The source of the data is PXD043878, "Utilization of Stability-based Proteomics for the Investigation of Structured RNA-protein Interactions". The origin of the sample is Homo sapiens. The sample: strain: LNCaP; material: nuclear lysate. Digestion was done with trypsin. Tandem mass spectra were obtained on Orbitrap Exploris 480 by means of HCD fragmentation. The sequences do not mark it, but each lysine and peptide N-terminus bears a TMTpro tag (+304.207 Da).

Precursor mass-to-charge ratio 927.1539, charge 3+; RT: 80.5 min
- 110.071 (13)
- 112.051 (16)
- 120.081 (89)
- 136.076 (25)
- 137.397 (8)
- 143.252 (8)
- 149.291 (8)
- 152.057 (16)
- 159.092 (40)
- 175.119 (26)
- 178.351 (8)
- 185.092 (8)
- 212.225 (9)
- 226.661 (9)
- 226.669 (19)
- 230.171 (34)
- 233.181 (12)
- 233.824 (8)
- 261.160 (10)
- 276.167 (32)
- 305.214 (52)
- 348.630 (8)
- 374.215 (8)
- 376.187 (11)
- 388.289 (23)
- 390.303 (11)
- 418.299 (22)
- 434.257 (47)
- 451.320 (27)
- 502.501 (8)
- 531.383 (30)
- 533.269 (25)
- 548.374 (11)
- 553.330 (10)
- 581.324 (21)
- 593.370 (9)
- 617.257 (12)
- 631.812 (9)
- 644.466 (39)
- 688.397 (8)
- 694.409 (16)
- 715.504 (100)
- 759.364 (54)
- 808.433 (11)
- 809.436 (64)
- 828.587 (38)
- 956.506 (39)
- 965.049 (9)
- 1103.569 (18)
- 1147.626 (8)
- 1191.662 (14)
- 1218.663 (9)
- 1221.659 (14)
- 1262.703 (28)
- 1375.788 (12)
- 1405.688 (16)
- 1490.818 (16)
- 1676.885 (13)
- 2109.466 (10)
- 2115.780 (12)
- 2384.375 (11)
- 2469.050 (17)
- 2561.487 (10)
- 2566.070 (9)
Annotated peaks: 120.081 is imm F, 159.092 is imm W, 175.119 is y1, 261.160 is FL internal, 276.167 is y2, 305.214 is tag ion, 376.187 is FLD internal, 434.257 is b1, 533.269 is y4, 553.330 is a2, 581.324 is b2, 688.397 is y9++, 694.409 is b3, 759.364 is y6, 809.436 is b4, 956.506 is b5, 1103.569 is b6, 1191.662 is y7, 1262.703 is y8, 1375.788 is y9, 1490.818 is y10, 1676.885 is y11
Potential peptides:
  EFLDFFWDIAKPEQETR (prob. 99%)
Chemical formula: C118[13C]14H193N25[15N]4O36; Theoretical neutral mass: 2778.4514 Da; Share of listed intensity explained: 48%; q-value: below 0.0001; Protein: Myb-binding protein 1A (MYBBP1A, Q9BQG0); Order not shown by the fragments: P12-E13, Q14-E15